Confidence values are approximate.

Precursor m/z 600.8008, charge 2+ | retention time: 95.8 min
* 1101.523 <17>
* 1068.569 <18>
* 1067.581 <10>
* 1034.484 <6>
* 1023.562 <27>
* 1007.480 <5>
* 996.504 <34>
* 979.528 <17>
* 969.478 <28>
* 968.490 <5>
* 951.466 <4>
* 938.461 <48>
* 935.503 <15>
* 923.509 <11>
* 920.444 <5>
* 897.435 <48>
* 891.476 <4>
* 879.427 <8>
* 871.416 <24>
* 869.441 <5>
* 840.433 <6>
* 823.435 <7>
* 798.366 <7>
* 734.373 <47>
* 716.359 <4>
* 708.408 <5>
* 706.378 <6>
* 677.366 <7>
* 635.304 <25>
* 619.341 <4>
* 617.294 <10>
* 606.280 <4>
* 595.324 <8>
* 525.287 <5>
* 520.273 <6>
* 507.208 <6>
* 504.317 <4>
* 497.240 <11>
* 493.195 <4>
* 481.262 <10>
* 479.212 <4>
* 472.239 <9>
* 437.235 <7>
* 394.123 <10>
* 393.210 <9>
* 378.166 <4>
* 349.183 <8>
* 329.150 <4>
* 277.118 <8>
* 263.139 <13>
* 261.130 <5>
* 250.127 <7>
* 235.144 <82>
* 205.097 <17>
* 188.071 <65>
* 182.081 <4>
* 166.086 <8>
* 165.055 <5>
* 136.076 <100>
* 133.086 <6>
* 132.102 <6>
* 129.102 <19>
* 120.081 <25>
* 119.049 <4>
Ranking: {"VYDDLKYVW": 0.99}
Formula: C59H81N11O16; Theoretical neutral mass: 1199.5863 Da; Precursor mass error: +0.6 ppm; Intensity explained: 53%; Source protein: N-acylglucosamine 2-epimerase (RENBP, P51606); Residues: 58-66; Order not fixed by the main ion series: none
Fragment matches:
m/z 205.097: y1 +W
m/z 595.324: y4 +KYV
m/z 708.408: y5 +L
m/z 823.435: y6 +D
m/z 938.461: y7 +D
m/z 1101.523: y8 +Y
m/z 263.139: b2 +VY
m/z 378.166: b3 +D
m/z 493.195: b4 +D
m/z 606.280: b5 +L
m/z 734.373: b6 +K
m/z 897.435: b7 +Y
m/z 996.504: b8 +V
m/z 920.444: y7-H2O
m/z 716.359: b6-H2O
m/z 879.427: b7-H2O
m/z 235.144: a2
m/z 706.378: a6
m/z 869.441: a7
m/z 394.123: internal YDD
m/z 472.239: internal DDLK
m/z 504.317: internal LKYV
m/z 507.208: internal YDDL
m/z 520.273: internal DLKY
m/z 136.076: imm(Y)

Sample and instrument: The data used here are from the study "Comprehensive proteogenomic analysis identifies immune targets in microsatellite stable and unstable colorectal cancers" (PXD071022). In terms of species, the sample is from Homo sapiens. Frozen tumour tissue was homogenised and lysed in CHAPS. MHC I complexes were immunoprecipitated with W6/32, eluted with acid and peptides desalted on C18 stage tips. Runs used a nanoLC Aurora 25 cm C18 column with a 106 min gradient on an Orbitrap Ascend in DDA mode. Conditions of this sample: material: primary tumor tissue (large intestine); clinical group: colorectal adenocarcinoma; extract: HLA class I peptides (W6/32 immunoprecipitation). No protease was used to prepare these peptides. Data were collected on Orbitrap Ascend.